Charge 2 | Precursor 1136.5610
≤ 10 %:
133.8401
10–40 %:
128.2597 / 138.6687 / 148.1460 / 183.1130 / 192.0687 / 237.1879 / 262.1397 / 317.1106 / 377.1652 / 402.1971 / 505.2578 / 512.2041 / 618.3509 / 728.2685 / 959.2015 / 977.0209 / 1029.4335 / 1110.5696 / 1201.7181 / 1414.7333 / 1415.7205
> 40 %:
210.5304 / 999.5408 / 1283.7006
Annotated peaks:
999.54 → y9
1283.70 → y12
317.11 → b3
262.14 → y2
505.26 → y4
1414.73 → y13
618.35 → y5
1110.57 → y10-NH3
1029.43 → b10-NH3
377.17 → y3
728.27 → b7-NH3
Putative peptide: SDNIGEEIMGVQPNAVLKDDK
Confidence in the match: probable, 90%
Modified residues: none | Monoisotopic mass: 2271.1053 Da | Precursor error: +1.0 ppm | Explained intensity: 52% | Bonds covered: 8 of 20 | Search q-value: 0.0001 | Species: Bacillus subtilis | Order taken from the database: S1-N3, I4-I8, G10-Q12, P13-V16, D20-K21

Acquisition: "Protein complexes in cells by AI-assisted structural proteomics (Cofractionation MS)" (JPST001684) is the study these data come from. Source species: Bacillus subtilis subsp. subtilis str. 168. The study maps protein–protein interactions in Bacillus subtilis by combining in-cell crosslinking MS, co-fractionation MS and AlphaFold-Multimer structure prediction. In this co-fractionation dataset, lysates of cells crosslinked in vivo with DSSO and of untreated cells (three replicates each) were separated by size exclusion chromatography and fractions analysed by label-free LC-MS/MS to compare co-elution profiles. Sample details: strain: 168. Digestion: trypsin. Measured on Q Exactive.